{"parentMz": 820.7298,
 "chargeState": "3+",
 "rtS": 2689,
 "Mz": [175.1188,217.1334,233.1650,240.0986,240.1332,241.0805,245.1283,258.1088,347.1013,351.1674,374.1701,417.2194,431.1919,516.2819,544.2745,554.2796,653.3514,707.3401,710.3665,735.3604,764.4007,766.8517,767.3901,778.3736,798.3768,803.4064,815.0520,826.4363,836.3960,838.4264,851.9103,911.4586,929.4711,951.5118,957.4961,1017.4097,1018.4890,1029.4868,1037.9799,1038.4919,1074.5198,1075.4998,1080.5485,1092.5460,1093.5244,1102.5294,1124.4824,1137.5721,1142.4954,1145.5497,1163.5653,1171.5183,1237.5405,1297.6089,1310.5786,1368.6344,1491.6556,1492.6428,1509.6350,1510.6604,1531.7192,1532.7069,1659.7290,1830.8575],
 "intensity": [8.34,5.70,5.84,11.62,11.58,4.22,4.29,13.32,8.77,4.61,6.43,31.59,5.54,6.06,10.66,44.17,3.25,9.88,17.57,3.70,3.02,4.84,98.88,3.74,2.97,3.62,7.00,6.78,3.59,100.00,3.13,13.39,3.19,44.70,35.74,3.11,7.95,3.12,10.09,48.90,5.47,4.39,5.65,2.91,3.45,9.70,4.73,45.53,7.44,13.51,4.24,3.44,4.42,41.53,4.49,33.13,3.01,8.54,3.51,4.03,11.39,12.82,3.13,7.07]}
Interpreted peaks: 175.1188 y1 | 217.1334 internal PF-CO | 240.0986 b2-H2O | 241.0805 b2-NH3 | 245.1283 internal PF | 258.1088 b2 | 347.1013 internal C(+57.02)GE | 374.1701 internal PFE | 417.2194 y4 | 431.1919 internal PFEG | 544.2745 internal PFEGL | 554.2796 y5 | 653.3514 y6 | 707.3401 internal PFEGLY | 710.3665 y7 | 767.3901 y8 | 798.3768 b7-H2O | 815.0520 prec-NH3+++ | 838.4264 y9 | 911.4586 b8-H2O | 929.4711 b8 | 951.5118 y10 | 1029.4868 y20-NH3++ | 1037.9799 y20++ | 1074.5198 b9-H2O | 1075.4998 b9-NH3 | 1080.5485 y11 | 1092.5460 b9 | 1093.5244 y21-NH3++ | 1137.5721 y12 | 1145.5497 b10-H2O | 1163.5653 b10 | 1297.6089 y13 | 1368.6344 y14 | 1491.6556 b13-H2O | 1492.6428 b13-NH3 | 1531.7192 y15 | 1830.8575 y18
Top hit: EQKPFEGLYAC(+57.02)GELAGGVHGANR
Confidence in the match: 99%
Molecular formula: C106H162N32O34S
Monoisotopic mass: 2459.1652 Da
Error: +1.0 ppm
Explained intensity: 75%
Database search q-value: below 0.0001
Organism: Sordaria macrospora
Order taken from the database: E1-Q2, P4-F5, E6-L8, G20-N22

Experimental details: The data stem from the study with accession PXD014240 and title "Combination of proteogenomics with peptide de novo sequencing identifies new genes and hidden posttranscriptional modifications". Source organism: Sordaria macrospora. Recorded for this sample: strain: R19027 (wild type); genotype: wild type; genome: PRJNA391581; material: mycelium; time: 7 days; medium: BMM liquid medium; method: trypsin digestion, pH 8. Enzyme: trypsin.